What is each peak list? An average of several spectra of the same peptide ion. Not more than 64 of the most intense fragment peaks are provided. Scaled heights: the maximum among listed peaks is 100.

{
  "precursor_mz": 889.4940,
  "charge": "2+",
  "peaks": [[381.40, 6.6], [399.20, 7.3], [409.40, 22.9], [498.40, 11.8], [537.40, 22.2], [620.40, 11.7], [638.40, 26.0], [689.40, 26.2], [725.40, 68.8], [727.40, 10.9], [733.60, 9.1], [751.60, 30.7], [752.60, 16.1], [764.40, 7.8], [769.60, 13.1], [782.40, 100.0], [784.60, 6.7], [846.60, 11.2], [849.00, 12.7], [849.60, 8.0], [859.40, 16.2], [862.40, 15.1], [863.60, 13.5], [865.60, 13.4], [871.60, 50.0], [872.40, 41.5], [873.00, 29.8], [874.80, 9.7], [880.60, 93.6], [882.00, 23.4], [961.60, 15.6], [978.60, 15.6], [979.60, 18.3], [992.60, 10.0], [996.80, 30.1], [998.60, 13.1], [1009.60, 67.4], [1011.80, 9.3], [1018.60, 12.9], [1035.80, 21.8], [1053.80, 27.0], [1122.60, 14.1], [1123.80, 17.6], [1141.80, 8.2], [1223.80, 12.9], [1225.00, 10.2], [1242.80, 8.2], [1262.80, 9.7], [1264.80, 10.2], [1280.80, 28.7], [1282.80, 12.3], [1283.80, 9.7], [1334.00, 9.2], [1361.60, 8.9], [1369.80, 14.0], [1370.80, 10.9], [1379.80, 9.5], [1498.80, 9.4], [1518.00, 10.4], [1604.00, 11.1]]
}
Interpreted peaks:
409.40 → y3
725.40 → y6
782.40 → y7
1009.60 → y9
1122.60 → y10
1280.80 → y12
1379.80 → y13
399.20 → b4
498.40 → b5
769.60 → b8
996.80 → b10
1053.80 → b11
1369.80 → b14
1604.00 → b16
620.40 → y5-H2O
764.40 → y7-H2O
992.60 → y9-NH3
1262.80 → y12-H2O
381.40 → b4-H2O
751.60 → b8-H2O
865.60 → b9-H2O
978.60 → b10-H2O
979.60 → b10-NH3
1035.80 → b11-H2O
1123.80 → b12-NH3
1498.80 → b15-H2O
537.40 → y4 or b6-H2O
638.40 → y5 or b7-H2O
1223.80 → y11 or b13-H2O
880.60 → precursor-H2O++
752.60 → b8-H2O M+1
1370.80 → b14 M+1
Best hit: TLLAVGTLNLGSTQFSR
Confidence: 0.99
Matched intensity: 65% | Cleavages seen: 8 of 16 | Stretches of unproven order: T1-A4, G6-T7, N9-L10, S12-Q14, F15-S16

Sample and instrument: The sample under study is from Danio rerio. Ion dissociation was performed by CID. Fragments were measured at unit resolution, so match them within 0.5 m/z.